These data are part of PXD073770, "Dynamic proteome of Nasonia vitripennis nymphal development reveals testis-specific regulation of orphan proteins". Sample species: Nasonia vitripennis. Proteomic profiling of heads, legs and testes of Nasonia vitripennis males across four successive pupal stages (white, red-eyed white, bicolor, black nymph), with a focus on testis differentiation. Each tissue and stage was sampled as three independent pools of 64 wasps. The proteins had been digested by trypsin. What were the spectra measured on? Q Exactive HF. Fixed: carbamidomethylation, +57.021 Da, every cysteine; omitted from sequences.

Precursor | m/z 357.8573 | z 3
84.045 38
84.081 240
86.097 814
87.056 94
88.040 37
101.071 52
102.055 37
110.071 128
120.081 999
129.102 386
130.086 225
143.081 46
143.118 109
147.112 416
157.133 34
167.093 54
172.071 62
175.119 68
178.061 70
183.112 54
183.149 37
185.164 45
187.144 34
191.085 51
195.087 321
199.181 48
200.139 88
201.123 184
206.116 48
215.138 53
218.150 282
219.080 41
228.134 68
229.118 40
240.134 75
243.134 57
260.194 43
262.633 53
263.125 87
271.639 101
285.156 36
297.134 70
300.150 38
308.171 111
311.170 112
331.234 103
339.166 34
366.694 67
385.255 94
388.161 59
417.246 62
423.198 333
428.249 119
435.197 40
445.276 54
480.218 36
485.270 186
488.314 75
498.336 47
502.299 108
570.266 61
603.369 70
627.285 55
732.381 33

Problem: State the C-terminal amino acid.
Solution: K = lysine.

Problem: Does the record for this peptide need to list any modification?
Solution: None to report.

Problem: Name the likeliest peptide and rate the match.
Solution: GHLDFGNLAK, confident

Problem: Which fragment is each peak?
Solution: immonium F 120.081 | immonium L/I 86.097 | y1 147.112 | y1-H2O 129.102 | b4 423.198 | b2 195.087 | y2 218.150 | immonium K-NH3 84.081 | y1-NH3 130.086 | y5-NH3 485.270 | y2-NH3 201.123 | immonium H 110.071 | y4-NH3 428.249 | b3 308.171 | y5 502.299 | y3 331.234 | immonium N 87.056 | y2-H2O 200.139 | int NL 228.134 | int GN 172.071 | b5 570.266 | b6 627.285 | y4 445.276 | a2 167.093 | int LD 229.118 | immonium D 88.040 | int GNL 285.156

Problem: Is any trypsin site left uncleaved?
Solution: None.

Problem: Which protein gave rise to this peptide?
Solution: Cytochrome b-c1 complex subunit 8 (100117657, A0A7M7QVW5), residues 2 to 11.

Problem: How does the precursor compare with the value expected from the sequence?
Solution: Compared with the calculated m/z (357.8576), the error amounts to -0.8 ppm.

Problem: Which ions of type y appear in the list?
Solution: y1, y2, y3, y4 and y5.